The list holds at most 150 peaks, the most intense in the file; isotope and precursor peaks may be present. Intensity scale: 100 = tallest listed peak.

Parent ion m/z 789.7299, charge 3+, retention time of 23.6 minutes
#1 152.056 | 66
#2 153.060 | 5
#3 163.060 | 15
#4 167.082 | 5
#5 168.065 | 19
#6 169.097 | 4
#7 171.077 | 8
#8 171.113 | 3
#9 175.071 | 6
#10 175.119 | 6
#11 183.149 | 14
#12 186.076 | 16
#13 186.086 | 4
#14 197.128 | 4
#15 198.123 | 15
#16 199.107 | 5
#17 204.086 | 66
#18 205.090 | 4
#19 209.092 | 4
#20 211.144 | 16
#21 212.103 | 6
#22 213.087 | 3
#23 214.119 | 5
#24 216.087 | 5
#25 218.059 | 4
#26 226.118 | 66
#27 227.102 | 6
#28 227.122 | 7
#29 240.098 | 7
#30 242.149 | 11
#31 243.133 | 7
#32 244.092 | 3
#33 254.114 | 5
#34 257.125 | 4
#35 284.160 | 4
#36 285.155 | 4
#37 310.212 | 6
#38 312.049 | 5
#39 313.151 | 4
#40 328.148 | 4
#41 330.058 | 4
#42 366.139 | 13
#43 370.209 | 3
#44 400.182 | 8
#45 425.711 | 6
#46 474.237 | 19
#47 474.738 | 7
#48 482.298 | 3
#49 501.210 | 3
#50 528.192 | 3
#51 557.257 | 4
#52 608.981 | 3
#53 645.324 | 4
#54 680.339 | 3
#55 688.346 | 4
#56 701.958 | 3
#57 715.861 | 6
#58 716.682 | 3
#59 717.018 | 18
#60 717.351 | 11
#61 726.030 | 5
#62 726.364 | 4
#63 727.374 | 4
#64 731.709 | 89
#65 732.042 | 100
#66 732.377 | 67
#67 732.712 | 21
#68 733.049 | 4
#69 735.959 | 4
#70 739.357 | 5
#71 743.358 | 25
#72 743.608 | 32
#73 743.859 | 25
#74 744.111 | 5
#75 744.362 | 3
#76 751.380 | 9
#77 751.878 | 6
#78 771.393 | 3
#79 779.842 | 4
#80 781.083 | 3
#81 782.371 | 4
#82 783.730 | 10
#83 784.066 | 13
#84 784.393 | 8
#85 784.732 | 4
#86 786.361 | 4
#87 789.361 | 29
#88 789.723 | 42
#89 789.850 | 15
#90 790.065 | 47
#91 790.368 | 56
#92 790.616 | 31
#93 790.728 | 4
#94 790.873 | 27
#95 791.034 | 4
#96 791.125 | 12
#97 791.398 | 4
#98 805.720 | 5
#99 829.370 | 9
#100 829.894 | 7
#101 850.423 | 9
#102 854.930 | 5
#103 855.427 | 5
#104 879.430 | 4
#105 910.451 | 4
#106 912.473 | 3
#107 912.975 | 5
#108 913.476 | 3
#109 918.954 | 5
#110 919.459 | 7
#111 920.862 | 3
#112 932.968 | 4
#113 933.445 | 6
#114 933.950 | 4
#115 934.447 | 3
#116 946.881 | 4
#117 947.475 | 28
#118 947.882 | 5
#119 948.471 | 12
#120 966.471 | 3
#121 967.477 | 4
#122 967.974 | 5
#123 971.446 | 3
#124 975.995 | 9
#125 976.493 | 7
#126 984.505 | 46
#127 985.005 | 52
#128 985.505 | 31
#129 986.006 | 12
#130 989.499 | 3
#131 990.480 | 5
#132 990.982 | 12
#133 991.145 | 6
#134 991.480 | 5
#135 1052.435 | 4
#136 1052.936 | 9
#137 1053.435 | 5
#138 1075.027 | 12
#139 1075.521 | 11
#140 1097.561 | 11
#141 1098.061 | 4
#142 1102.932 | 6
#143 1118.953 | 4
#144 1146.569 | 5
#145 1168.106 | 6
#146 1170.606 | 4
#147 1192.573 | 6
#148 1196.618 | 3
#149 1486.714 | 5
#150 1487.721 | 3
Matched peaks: y12+ 1486.714, y12++ 743.859, y14++ 829.894, y15++ 879.430, y17++ 984.505, y19+++ 731.709, b2+ 175.071, b4+ 400.182, b18++ 990.480, y2-H2O+ 242.149, y2-NH3+ 243.133, y3-H2O+ 370.209, y17-NH3++ 975.995, b3-H2O+ 254.114, p-H2O+++ 783.730, y19+++ iso1 732.042, y19+++ iso2 732.377, y19+++ iso3 732.712, y12++ iso1 744.362, p-H2O+++ iso1 784.066, y17-NH3++ iso1 976.493, y17++ iso1 985.005, y17++ iso2 985.505, y17++ iso3 986.006, y12+ iso1 1487.721
Suggested sequence: SSPQPLVATPSQHHQQQQQQI [leaning, 80%]
Measured neutral mass: 2366.168 Da

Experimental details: Cleaved with trypsin. Frag. method: HCD.